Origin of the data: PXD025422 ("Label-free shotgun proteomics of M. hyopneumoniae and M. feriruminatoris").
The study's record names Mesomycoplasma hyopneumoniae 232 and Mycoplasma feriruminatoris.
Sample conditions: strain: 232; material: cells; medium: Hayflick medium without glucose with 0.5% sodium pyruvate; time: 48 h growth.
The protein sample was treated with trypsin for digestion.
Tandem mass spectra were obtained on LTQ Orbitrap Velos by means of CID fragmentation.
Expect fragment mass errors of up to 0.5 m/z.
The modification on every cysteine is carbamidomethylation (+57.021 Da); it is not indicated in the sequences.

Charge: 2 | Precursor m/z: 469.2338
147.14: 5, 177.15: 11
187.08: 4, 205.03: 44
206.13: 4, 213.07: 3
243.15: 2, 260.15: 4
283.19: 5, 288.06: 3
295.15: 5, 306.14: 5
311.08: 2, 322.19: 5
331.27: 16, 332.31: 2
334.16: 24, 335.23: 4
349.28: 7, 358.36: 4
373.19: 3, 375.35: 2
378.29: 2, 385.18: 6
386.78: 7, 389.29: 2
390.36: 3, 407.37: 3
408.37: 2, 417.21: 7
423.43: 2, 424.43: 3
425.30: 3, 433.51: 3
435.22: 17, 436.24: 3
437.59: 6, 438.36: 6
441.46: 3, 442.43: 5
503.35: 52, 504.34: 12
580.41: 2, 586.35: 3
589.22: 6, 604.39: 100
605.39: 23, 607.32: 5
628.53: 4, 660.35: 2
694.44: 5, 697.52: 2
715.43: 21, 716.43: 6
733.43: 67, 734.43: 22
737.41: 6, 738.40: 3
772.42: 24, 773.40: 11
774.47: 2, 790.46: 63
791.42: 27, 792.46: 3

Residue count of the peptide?
9 residues.

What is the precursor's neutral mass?
936.453 Da, which is the difference m/z − 1.00728 multiplied by 2.

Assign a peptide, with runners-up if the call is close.
FGETGDALK
How sure: almost certain

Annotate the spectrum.
y6: 604.39
y7: 733.43
y8: 790.46
y5: 503.35
b2: 205.03
b8: 791.42
y8-H2O: 772.42
b3: 334.16
y6 13C: 605.39
y7 13C: 734.43
y7-H2O: 715.43
b4: 435.22
y3: 331.27
y5 13C: 504.34
a2: 177.15
b4-H2O: 417.21
b6-H2O: 589.22
a3: 306.14
b6: 607.32
y1: 147.14
y2: 260.15
b2-H2O: 187.08
b4 13C: 436.24
y6-H2O: 586.35
b8 13C: 792.46
b7-H2O: 660.35

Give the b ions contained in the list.
b2, b3, b4, b6 and b8.

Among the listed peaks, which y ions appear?
y1, y2, y3, y5, y6, y7 and y8.

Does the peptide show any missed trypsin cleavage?
Missed cleavages: none.

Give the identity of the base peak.
m/z 604.39 is y6: the last 6 residues (TGDALK), charge 1+.